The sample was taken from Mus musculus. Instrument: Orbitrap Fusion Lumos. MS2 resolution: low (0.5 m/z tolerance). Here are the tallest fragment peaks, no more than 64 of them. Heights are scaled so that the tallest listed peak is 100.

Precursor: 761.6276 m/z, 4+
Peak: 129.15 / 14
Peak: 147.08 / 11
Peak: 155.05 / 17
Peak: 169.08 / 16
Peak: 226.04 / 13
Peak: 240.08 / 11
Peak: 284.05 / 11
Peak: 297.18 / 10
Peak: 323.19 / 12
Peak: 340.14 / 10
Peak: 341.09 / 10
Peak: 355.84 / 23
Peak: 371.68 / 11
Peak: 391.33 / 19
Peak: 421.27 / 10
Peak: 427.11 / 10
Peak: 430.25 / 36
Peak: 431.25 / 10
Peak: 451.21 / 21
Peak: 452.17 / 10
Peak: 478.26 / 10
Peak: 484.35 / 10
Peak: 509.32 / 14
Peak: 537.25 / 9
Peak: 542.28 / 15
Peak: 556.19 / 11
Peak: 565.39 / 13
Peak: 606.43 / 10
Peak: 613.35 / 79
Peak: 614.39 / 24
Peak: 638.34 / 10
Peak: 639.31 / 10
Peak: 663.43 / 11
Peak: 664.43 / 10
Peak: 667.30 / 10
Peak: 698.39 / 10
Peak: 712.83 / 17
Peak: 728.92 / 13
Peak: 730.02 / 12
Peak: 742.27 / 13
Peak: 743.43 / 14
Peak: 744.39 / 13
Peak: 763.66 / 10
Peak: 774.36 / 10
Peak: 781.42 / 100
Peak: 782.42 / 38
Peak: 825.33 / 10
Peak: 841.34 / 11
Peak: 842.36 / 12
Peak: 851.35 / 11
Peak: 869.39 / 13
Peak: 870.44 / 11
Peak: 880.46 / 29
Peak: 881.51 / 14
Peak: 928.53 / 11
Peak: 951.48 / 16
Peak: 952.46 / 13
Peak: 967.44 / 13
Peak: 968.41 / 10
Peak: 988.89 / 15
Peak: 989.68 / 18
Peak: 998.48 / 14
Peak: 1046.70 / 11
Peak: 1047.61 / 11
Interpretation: KAEAAAAPAVAPGPAQPGHVSPTPATTS[Phospho]PGEK (medium, 80%); else KAEAAAAPAVAPGPAQPGHVSPTPATT[Phospho]SPGEK (very low, 15%)
These differ only in where the modification sits.
From protein: Numb-like protein (Numbl, O08919)
Protein positions: 243-274
Protein's organism: Mus musculus
Precursor neutral mass: 3042.481 Da
Fragment matches (top candidate): 147.08 y1; 430.25 y4; 967.44 y9; 484.35 y9²⁺; 998.48 y20²⁺; 542.28 b6; 613.35 b7; 355.84 b8²⁺; 781.42 b9; 391.33 b9²⁺; 880.46 b10; 951.48 b11; 869.39 y9-H3PO4; 698.39 y6 or y21³⁺; 431.25 y4 iso1; 614.39 b7 iso1; 782.42 b9 iso1; 881.51 b10 iso1